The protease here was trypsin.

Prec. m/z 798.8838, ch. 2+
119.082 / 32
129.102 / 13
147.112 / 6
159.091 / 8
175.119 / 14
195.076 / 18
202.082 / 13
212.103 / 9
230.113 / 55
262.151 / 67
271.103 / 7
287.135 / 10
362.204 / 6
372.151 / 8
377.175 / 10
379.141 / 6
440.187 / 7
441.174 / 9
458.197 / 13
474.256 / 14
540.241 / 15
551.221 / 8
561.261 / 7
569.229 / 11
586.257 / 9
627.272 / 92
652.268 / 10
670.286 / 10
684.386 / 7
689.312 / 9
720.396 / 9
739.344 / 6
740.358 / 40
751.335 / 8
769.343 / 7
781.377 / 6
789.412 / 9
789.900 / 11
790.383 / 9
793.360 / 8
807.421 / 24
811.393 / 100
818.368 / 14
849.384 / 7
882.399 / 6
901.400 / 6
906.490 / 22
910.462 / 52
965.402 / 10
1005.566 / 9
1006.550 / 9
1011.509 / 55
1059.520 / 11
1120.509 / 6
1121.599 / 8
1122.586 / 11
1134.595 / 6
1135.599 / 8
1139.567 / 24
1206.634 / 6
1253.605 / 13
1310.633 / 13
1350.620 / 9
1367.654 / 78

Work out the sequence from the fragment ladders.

The precursor ion at m/z 798.8838 carries charge 2+, so its neutral mass is 1595.753 Da.

In the y series, reading runs from the C-terminus and begins at water plus a proton (19.018):
y1 175.119: +156.101 = R
y2 262.151: +87.032 = S
y3 377.175: +115.024 = D
y4 540.241: +163.066 = Y
y5 627.272: +87.031 = S
y6 740.358: +113.086 = L/I
y7 811.393: +71.035 = A
y8 910.462: +99.069 = V
y9 1011.509: +101.047 = T
y10 1139.567: +128.058 = Q
y11 1253.605: +114.038 = N
y12 1310.633: +57.028 = G
y13 1367.654: +57.021 = G
Gap from the last y ion to MH+: 229.11 = a gap consistent with Q + T

Beginning at a proton (1.007), read the b ions from the N-terminus:
b2 230.113: +229.106 = a gap consistent with Q + T
b3 287.135: +57.022 = G
b5 458.197: +171.062 = a gap consistent with G + N
b6 586.257: +128.060 = Q

From these steps alone: [gap 229.106]GGNQTVALSYDSR. I and L are not distinguished.

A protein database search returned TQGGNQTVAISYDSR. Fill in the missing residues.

229.106: TQ, 229.106 by calculation
The peptide's calculated mass is 1595.754 Da.

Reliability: 99%
Annotation:
- y1, 175.119
- y2, 262.151
- y3, 377.175
- y4, 540.241
- y5, 627.272
- y6, 740.358
- y7, 811.393
- y8, 910.462
- y9, 1011.509
- y10, 1139.567
- y11, 1253.605
- y12, 1310.633
- y13, 1367.654
- b2, 230.113
- b3, 287.135
- b5, 458.197
- b6, 586.257
- y13-NH3, 1350.620
- b2-H2O, 212.103
- b5-H2O, 440.187
- b5-NH3, 441.174
- b6-NH3, 569.229
- b8-NH3, 769.343
Probable co-eluting peptide: IGDTHEGTATM[Oxidation]DWM[Oxidation]EQEQER, charge 3, m/z 799.33; its peaks: y4 561.261, y6 818.368, b9 882.399, y7 965.402